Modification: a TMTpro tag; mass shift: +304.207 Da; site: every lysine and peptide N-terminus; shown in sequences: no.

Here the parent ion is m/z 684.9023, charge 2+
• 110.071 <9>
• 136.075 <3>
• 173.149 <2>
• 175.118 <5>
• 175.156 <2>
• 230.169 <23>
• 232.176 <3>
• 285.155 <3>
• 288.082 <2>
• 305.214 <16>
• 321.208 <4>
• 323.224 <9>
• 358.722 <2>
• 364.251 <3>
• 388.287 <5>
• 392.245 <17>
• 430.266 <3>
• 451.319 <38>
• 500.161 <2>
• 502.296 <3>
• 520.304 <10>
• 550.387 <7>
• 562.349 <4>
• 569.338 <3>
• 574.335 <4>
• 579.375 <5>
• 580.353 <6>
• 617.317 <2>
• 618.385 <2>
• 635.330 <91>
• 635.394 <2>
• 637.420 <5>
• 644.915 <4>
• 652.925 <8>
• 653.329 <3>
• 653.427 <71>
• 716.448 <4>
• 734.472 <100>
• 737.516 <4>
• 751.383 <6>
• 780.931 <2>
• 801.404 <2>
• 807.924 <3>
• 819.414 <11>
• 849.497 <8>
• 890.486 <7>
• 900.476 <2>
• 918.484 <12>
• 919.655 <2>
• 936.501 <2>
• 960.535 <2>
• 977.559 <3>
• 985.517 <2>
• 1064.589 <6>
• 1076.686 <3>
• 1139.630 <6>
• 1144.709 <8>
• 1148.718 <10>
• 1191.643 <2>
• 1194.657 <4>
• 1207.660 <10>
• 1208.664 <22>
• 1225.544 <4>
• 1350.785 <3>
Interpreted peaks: 734.47: y4+ | 635.33: b3+ | 451.32: y1+ | 392.25: b1+ | 305.21: tag ion | 918.48: b6+ | 819.41: b5+ | 520.30: b2+ | 849.50: y5+ | 550.39: y2+ | 890.49: a6+ | 637.42: y3+ | 977.56: y6+ | 364.25: a1+ | 502.30: b2-H2O+ | 960.54: y6-NH3+ | 801.40: b5-H2O+ | 900.48: b6-H2O+ | 617.32: b3-H2O+
Leading candidate: SQDPSVK (0.99)
PTMs: only the fixed ones
Molecular formula: C47[13C]14H103N11[15N]4O19
Calculated mass: 1367.7906 Da
Precursor mass error: -0.4 ppm
Explained intensity: 54%
Cleavages seen: 6 of 6
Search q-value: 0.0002
Stretches of unproven order: none

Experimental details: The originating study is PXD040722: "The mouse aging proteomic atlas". organism=Mus musculus. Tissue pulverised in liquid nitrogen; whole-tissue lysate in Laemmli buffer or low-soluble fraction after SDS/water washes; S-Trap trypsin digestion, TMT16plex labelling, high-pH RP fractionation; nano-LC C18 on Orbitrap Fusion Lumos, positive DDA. Sample conditions: strain: C57BL/6J; genotype: wild type; mixed in run: ages 6, 15, 24 and 30 months. Proteins were digested with trypsin. The peptides were measured on Orbitrap Fusion Lumos.